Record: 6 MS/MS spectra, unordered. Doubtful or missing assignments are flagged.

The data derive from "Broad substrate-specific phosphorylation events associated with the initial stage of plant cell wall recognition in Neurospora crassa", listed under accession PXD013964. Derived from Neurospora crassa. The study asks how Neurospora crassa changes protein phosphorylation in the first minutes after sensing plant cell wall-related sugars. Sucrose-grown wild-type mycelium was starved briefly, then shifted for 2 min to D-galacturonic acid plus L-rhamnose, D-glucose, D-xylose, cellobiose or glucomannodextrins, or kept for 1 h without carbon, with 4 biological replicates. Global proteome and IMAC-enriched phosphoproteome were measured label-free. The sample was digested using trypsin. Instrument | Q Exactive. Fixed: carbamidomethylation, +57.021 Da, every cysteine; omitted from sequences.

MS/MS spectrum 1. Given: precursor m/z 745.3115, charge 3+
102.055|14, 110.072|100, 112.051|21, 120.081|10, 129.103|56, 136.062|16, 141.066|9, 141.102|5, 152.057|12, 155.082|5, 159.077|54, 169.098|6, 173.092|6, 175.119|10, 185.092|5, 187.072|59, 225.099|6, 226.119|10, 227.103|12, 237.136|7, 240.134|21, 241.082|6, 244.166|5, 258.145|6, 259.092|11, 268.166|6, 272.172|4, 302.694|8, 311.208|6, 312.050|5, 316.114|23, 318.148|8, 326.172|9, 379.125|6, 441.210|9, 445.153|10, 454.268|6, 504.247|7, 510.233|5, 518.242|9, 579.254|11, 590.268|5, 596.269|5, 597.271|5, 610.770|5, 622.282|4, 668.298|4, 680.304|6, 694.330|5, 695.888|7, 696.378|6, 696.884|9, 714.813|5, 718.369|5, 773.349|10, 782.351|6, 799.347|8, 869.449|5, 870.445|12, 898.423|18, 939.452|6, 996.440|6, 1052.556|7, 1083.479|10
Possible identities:
#1 DAEEKPEVHSGSATTSS[Phospho]HGEV	50%
#2 DAEEKPEVHSGSATTS[Phospho]SHGEV	20%
#3 DAEEKPEVHSGSAT[Phospho]TSSHGEV	10%
#4 DAEEKPEVHSGS[Phospho]ATTSSHGEV	10%
Species: Neurospora crassa; Observed mass: 2232.913 Da
What each peak is, taking the likeliest candidate:
102.055|14 = imm. E, 110.072|100 = imm. H, 112.051|21 = ?, 120.081|10 = ?, 129.103|56 = ?, 136.062|16 = ?, 141.066|9 = ?, 141.102|5 = ?, 152.057|12 = ?, 155.082|5 = internal-AT-H2O, 159.077|54 = a2, 169.098|6 = ?, 173.092|6 = internal-AT, 175.119|10 = ?, 185.092|5 = ?, 187.072|59 = b2, 225.099|6 = internal-HS, 226.119|10 = ?, 227.103|12 = internal-PE, 237.136|7 = internal-VH, 240.134|21 = internal-EK-H2O, 241.082|6 = internal-EE-H2O, 244.166|5 = ?, 258.145|6 = internal-EK, 259.092|11 = internal-EE, 268.166|6 = ?, 272.172|4 = ?, 302.694|8 = ?, 311.208|6 = ?, 312.050|5 = ?, 316.114|23 = b3, 318.148|8 = ?, 326.172|9 = internal-PEV, 379.125|6 = ?, 441.210|9 = y4, 445.153|10 = b4, 454.268|6 = internal-KPEV, 504.247|7 = ?, 510.233|5 = y5-H3PO4, 518.242|9 = b9++, 579.254|11 = ?, 590.268|5 = b11++, 596.269|5 = ?, 597.271|5 = ?, 610.770|5 = ?, 622.282|4 = ?, 668.298|4 = ?, 680.304|6 = ?, 694.330|5 = ?, 695.888|7 = ?, 696.378|6 = ?, 696.884|9 = ?, 714.813|5 = ?, 718.369|5 = ?, 773.349|10 = ?, 782.351|6 = y16-H3PO4++, 799.347|8 = b7, 869.449|5 = ?, 870.445|12 = ?, 898.423|18 = b8, 939.452|6 = ?, 996.440|6 = ?, 1052.556|7 = ?, 1083.479|10 = ?

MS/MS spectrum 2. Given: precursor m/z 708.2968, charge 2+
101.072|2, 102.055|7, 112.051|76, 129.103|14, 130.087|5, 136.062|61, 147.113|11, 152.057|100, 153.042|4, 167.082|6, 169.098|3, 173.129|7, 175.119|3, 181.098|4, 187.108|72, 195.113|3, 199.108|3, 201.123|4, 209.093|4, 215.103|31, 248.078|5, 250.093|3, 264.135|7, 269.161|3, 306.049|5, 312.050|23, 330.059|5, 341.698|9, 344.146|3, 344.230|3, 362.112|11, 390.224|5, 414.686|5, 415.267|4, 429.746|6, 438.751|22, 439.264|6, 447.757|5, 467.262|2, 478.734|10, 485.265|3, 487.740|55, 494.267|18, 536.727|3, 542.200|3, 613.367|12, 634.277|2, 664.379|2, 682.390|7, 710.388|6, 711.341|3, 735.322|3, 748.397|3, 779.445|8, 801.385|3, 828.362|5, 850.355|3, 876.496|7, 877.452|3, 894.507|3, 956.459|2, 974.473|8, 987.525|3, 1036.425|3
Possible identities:
#1 DVEPPS[Phospho]PTAS[Phospho]KK	85%
#2 DVEPPS[Phospho]PT[Phospho]ASKK	15%
Theoretical neutral mass: 1414.5782 Da; Species: Neurospora crassa; Observed mass: 1414.579 Da; Order taken from the database: D1-V2, P4-S6, P7-K11
What each peak is, taking the likeliest candidate:
101.072|2 = ?, 102.055|7 = imm. E, 112.051|76 = ?, 129.103|14 = y1-H2O, 130.087|5 = y1-NH3, 136.062|61 = ?, 147.113|11 = y1, 152.057|100 = ?, 153.042|4 = ?, 167.082|6 = ?, 169.098|3 = ?, 173.129|7 = ?, 175.119|3 = ?, 181.098|4 = ?, 187.108|72 = a2, 195.113|3 = ?, 199.108|3 = ?, 201.123|4 = ?, 209.093|4 = ?, 215.103|31 = b2, 248.078|5 = ?, 250.093|3 = ?, 264.135|7 = ?, 269.161|3 = ?, 306.049|5 = ?, 312.050|23 = ?, 330.059|5 = ?, 341.698|9 = ?, 344.146|3 = b3, 344.230|3 = y3-H3PO4, 362.112|11 = internal-PPS[Phospho], 390.224|5 = ?, 414.686|5 = ?, 415.267|4 = y4-H3PO4, 429.746|6 = ?, 438.751|22 = ?, 439.264|6 = ?, 447.757|5 = ?, 467.262|2 = ?, 478.734|10 = ?, 485.265|3 = ?, 487.740|55 = y9-H3PO4++, 494.267|18 = ?, 536.727|3 = y9++, 542.200|3 = ?, 613.367|12 = y6-H3PO4, 634.277|2 = ?, 664.379|2 = ?, 682.390|7 = ?, 710.388|6 = ?, 711.341|3 = y6, 735.322|3 = ?, 748.397|3 = ?, 779.445|8 = ?, 801.385|3 = ?, 828.362|5 = ?, 850.355|3 = ?, 876.496|7 = ?, 877.452|3 = ?, 894.507|3 = ?, 956.459|2 = ?, 974.473|8 = y9-H3PO4, 987.525|3 = ?, 1036.425|3 = ?

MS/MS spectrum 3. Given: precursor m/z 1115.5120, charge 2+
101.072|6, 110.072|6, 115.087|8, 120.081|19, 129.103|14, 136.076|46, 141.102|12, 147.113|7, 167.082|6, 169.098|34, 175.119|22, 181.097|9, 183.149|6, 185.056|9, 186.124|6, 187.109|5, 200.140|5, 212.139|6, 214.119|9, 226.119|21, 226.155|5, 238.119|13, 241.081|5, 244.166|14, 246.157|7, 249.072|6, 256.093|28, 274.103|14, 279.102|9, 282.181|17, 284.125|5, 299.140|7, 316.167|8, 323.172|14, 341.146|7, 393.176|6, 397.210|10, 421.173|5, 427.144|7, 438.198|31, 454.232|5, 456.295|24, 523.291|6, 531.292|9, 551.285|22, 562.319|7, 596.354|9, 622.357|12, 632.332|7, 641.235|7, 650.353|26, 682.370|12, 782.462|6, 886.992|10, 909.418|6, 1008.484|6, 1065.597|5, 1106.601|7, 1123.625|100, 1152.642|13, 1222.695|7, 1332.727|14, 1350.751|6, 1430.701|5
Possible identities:
#1 DSAFPALPT[Phospho]PTTASVAS[Phospho]PLAR	85%
#2 none of these	15%
Theoretical neutral mass: 2229.0120 Da; Species: Neurospora crassa; Observed mass: 2229.009 Da; Order taken from the database: D1-A3, P5-S17, P18-L19
What each peak is:
101.072|6 = ?, 110.072|6 = ?, 115.087|8 = ?, 120.081|19 = imm. F, 129.103|14 = ?, 136.076|46 = ?, 141.102|12 = ?, 147.113|7 = ?, 167.082|6 = ?, 169.098|34 = ?, 175.119|22 = y1, 181.097|9 = ?, 183.149|6 = ?, 185.056|9 = b2-H2O, 186.124|6 = ?, 187.109|5 = ?, 200.140|5 = ?, 212.139|6 = ?, 214.119|9 = ?, 226.119|21 = ?, 226.155|5 = ?, 238.119|13 = ?, 241.081|5 = ?, 244.166|14 = ?, 246.157|7 = y2, 249.072|6 = ?, 256.093|28 = b3-H2O, 274.103|14 = b3, 279.102|9 = ?, 282.181|17 = ?, 284.125|5 = ?, 299.140|7 = ?, 316.167|8 = ?, 323.172|14 = ?, 341.146|7 = ?, 393.176|6 = a4, 397.210|10 = ?, 421.173|5 = b4, 427.144|7 = ?, 438.198|31 = ?, 454.232|5 = ?, 456.295|24 = y4, 523.291|6 = ?, 531.292|9 = ?, 551.285|22 = ?, 562.319|7 = ?, 596.354|9 = y6-H3PO4, 622.357|12 = ?, 632.332|7 = ?, 641.235|7 = ?, 650.353|26 = ?, 682.370|12 = ?, 782.462|6 = y8-H3PO4, 886.992|10 = ?, 909.418|6 = ?, 1008.484|6 = ?, 1065.597|5 = ?, 1106.601|7 = ?, 1123.625|100 = ?, 1152.642|13 = y12-H3PO4, 1222.695|7 = ?, 1332.727|14 = ?, 1350.751|6 = ?, 1430.701|5 = y14-H3PO4

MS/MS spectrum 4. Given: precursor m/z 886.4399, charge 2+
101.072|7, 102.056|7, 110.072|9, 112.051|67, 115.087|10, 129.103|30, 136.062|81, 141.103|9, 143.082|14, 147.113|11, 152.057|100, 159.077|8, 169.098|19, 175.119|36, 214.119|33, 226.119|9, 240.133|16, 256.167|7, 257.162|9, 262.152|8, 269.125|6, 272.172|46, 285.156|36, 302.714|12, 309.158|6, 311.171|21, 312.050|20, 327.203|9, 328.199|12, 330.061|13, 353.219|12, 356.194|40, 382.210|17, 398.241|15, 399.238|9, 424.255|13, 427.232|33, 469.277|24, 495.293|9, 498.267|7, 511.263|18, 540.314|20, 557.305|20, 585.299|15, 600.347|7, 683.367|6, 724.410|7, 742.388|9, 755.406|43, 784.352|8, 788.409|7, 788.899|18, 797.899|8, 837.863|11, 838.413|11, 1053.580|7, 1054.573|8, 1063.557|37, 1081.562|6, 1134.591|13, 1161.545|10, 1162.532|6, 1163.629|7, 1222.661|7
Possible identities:
#1 AAAAAALAPQT[Phospho]PTPSTPR	99%
Theoretical neutral mass: 1770.8666 Da; Species: Neurospora crassa; Observed mass: 1770.865 Da; Order taken from the database: A8-T11, P12-T13, P14-T16
What each peak is:
101.072|7 = imm. Q, 102.056|7 = ?, 110.072|9 = ?, 112.051|67 = ?, 115.087|10 = a2, 129.103|30 = ?, 136.062|81 = ?, 141.103|9 = ?, 143.082|14 = b2, 147.113|11 = ?, 152.057|100 = ?, 159.077|8 = ?, 169.098|19 = ?, 175.119|36 = y1, 214.119|33 = b3, 226.119|9 = ?, 240.133|16 = ?, 256.167|7 = internal-AAL, 257.162|9 = a4, 262.152|8 = ?, 269.125|6 = ?, 272.172|46 = y2, 285.156|36 = b4, 302.714|12 = ?, 309.158|6 = ?, 311.171|21 = ?, 312.050|20 = ?, 327.203|9 = internal-AAAL, 328.199|12 = a5, 330.061|13 = ?, 353.219|12 = internal-ALAP, 356.194|40 = b5, 382.210|17 = ?, 398.241|15 = ?, 399.238|9 = a6, 424.255|13 = ?, 427.232|33 = b6, 469.277|24 = ?, 495.293|9 = ?, 498.267|7 = ?, 511.263|18 = ?, 540.314|20 = b7, 557.305|20 = y5, 585.299|15 = ?, 600.347|7 = ?, 683.367|6 = ?, 724.410|7 = ?, 742.388|9 = ?, 755.406|43 = y7, 784.352|8 = ?, 788.409|7 = ?, 788.899|18 = ?, 797.899|8 = ?, 837.863|11 = ?, 838.413|11 = ?, 1053.580|7 = ?, 1054.573|8 = ?, 1063.557|37 = y10-H3PO4, 1081.562|6 = ?, 1134.591|13 = y11-H3PO4, 1161.545|10 = ?, 1162.532|6 = ?, 1163.629|7 = ?, 1222.661|7 = ?

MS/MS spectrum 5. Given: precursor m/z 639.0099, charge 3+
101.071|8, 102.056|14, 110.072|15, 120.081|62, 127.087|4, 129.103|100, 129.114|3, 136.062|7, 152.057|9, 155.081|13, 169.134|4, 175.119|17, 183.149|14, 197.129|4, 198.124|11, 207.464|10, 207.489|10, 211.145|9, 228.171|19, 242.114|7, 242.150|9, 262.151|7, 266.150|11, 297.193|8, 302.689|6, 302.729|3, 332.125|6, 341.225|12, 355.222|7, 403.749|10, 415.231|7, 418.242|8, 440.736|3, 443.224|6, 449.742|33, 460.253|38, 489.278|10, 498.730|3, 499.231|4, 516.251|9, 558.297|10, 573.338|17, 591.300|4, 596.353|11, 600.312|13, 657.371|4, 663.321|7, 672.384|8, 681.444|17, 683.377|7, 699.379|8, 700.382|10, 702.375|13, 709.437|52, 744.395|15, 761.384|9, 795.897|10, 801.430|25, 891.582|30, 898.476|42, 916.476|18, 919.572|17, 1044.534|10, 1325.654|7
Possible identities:
#1 LARPTGLPLPGSVS[Phospho]AGVSR	95%
#2 LARPTGLPLPGS[Phospho]VSAGVSR	5%
Theoretical neutral mass: 1914.0088 Da; Species: Neurospora crassa; Observed mass: 1914.008 Da; Order taken from the database: L1-G6, P10-S14, G16-V17
What each peak is, taking the likeliest candidate:
101.071|8 = ?, 102.056|14 = ?, 110.072|15 = ?, 120.081|62 = ?, 127.087|4 = ?, 129.103|100 = ?, 129.114|3 = imm. R, 136.062|7 = ?, 152.057|9 = ?, 155.081|13 = ?, 169.134|4 = ?, 175.119|17 = y1, 183.149|14 = ?, 197.129|4 = ?, 198.124|11 = ?, 207.464|10 = ?, 207.489|10 = ?, 211.145|9 = ?, 228.171|19 = ?, 242.114|7 = internal-PGS, 242.150|9 = ?, 262.151|7 = y2, 266.150|11 = ?, 297.193|8 = ?, 302.689|6 = ?, 302.729|3 = ?, 332.125|6 = ?, 341.225|12 = ?, 355.222|7 = b7++, 403.749|10 = b8++, 415.231|7 = ?, 418.242|8 = y4, 440.736|3 = ?, 443.224|6 = ?, 449.742|33 = y10-H3PO4++, 460.253|38 = ?, 489.278|10 = y5, 498.730|3 = y10++, 499.231|4 = y10++ 13C, 516.251|9 = ?, 558.297|10 = y6-H3PO4, 573.338|17 = ?, 591.300|4 = ?, 596.353|11 = b6, 600.312|13 = ?, 657.371|4 = y7-H3PO4, 663.321|7 = ?, 672.384|8 = ?, 681.444|17 = a7, 683.377|7 = ?, 699.379|8 = ?, 700.382|10 = ?, 702.375|13 = ?, 709.437|52 = b7, 744.395|15 = y8-H3PO4, 761.384|9 = ?, 795.897|10 = ?, 801.430|25 = y9-H3PO4, 891.582|30 = a9, 898.476|42 = y10-H3PO4, 916.476|18 = ?, 919.572|17 = b9, 1044.534|10 = ?, 1325.654|7 = ?

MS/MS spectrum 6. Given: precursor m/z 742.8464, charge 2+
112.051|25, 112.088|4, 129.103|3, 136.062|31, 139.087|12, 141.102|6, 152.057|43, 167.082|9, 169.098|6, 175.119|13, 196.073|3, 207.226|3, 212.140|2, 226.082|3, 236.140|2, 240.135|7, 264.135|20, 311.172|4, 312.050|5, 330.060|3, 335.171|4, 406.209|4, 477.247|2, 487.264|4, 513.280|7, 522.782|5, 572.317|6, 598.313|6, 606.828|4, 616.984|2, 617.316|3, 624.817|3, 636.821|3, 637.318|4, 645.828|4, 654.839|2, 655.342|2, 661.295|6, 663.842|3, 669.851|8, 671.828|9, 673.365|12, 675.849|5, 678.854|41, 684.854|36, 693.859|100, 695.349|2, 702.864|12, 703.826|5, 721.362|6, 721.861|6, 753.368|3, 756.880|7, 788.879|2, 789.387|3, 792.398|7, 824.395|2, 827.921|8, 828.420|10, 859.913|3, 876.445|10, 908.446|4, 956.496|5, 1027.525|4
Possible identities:
#1 SSS[Phospho]VAGSRPGLSGSR	65%
#2 S[Phospho]SSVAGSRPGLSGSR	30%
Species: Neurospora crassa; Observed mass: 1483.678 Da
What each peak is, taking the likeliest candidate:
112.051|25 = ?, 112.088|4 = imm. R-NH3, 129.103|3 = ?, 136.062|31 = ?, 139.087|12 = ?, 141.102|6 = ?, 152.057|43 = ?, 167.082|9 = ?, 169.098|6 = ?, 175.119|13 = y1, 196.073|3 = ?, 207.226|3 = ?, 212.140|2 = ?, 226.082|3 = ?, 236.140|2 = ?, 240.135|7 = ?, 264.135|20 = ?, 311.172|4 = ?, 312.050|5 = ?, 330.060|3 = ?, 335.171|4 = ?, 406.209|4 = y4, 477.247|2 = ?, 487.264|4 = y10++, 513.280|7 = ?, 522.782|5 = y11++, 572.317|6 = y12++, 598.313|6 = ?, 606.828|4 = y13-H3PO4++, 616.984|2 = ?, 617.316|3 = ?, 624.817|3 = ?, 636.821|3 = ?, 637.318|4 = ?, 645.828|4 = ?, 654.839|2 = ?, 655.342|2 = ?, 661.295|6 = ?, 663.842|3 = ?, 669.851|8 = ?, 671.828|9 = ?, 673.365|12 = y7, 675.849|5 = ?, 678.854|41 = ?, 684.854|36 = ?, 693.859|100 = prec-H3PO4++, 695.349|2 = ?, 702.864|12 = ?, 703.826|5 = ?, 721.362|6 = ?, 721.861|6 = ?, 753.368|3 = ?, 756.880|7 = ?, 788.879|2 = ?, 789.387|3 = ?, 792.398|7 = ?, 824.395|2 = ?, 827.921|8 = ?, 828.420|10 = ?, 859.913|3 = ?, 876.445|10 = ?, 908.446|4 = ?, 956.496|5 = y10-NH3, 1027.525|4 = y11-NH3